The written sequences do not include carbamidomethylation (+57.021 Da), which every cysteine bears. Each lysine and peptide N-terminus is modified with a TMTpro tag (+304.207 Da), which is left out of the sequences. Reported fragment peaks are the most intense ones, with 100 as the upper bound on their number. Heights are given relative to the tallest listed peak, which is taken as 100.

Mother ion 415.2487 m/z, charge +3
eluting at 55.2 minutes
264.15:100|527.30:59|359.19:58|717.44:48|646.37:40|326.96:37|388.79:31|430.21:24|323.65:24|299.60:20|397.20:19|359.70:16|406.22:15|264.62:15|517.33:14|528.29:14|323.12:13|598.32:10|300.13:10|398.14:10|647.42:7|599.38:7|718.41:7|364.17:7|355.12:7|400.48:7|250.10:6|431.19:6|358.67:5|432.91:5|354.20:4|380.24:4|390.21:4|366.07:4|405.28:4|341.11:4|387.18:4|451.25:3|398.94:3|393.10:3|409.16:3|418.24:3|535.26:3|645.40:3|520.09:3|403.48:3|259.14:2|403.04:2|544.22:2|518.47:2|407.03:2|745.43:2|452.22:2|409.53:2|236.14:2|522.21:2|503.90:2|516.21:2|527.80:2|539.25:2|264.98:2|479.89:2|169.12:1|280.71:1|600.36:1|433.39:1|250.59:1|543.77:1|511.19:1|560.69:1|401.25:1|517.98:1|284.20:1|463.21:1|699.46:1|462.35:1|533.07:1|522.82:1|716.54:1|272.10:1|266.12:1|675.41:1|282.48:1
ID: LVEAPPGTR
Conf.: 99%
PTMs: only the fixed ones
Chemical formula: C49[13C]7H95N13[15N]2O16
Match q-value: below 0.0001
Protein's organism: Streptomyces formicae
Observed mass: 1242.724 Da
Residues whose order the peaks leave open: P6-T8
Fragment annotation: 264.15 (y5^2+), 299.60 (y6^2+), 323.65 (b3^2+), 359.19 (b4^2+), 364.17 (y7^2+), 418.24 (b1), 430.21 (y4), 431.19 (y4 iso1), 517.33 (b2), 527.30 (y5), 535.26 (b8^2+), 598.32 (y6), 646.37 (b3), 647.42 (b3 iso1), 717.44 (b4), 718.41 (b4 iso1)

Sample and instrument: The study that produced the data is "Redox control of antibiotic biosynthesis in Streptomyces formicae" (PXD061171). The material is from Streptomyces formicae. Sample details: material: whole-cell biomass; medium: SFM agar; time: 5 days growth. For digestion, trypsin was used. Acquired on Orbitrap Eclipse with CID. Fragments were measured at unit resolution, so match them within 0.5 m/z.